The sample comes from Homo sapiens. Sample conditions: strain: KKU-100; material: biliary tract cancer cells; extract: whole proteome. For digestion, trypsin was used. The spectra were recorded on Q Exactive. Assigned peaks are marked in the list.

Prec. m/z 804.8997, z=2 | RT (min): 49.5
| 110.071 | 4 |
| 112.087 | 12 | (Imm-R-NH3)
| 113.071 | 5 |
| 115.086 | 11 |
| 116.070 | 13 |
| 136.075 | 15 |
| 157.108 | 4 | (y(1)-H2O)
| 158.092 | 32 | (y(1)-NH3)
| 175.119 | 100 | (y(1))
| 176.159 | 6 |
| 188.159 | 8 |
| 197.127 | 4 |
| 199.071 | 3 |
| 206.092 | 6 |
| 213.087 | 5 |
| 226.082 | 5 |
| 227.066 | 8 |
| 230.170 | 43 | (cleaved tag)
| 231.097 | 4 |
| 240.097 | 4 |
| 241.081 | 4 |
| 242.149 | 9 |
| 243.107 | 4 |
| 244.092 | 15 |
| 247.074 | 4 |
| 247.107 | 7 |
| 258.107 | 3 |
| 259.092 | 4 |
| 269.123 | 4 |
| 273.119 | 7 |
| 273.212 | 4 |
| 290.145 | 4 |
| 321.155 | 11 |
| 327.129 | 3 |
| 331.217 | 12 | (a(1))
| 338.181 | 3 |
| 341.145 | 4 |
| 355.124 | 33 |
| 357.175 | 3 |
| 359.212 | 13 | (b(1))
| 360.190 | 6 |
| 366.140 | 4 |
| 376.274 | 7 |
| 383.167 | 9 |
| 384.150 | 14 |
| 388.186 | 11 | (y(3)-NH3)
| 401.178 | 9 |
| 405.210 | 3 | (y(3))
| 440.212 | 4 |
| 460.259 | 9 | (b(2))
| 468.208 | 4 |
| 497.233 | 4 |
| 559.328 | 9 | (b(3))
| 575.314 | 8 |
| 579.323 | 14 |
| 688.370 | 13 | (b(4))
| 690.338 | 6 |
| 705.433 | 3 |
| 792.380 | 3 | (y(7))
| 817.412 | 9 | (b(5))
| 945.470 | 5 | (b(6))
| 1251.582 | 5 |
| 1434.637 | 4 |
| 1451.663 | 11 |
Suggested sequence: [+229.1629]-ETVEEQASTTER
ID confidence: 99%
Mods: a TMT 6/10/11-plex tag on the N-terminus
Molecular formula: C62[13C]4H110N17[15N]O28
Calculated mass: 1607.7841 Da
Matched intensity: 45%
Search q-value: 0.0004
From protein: Cullin-4B (CUL4B, Q13620)
Location: 830-841
Protein's organism: Homo sapiens
Neutral mass: 1607.785 Da
Order not shown by the fragments: A7-T9, T10-E11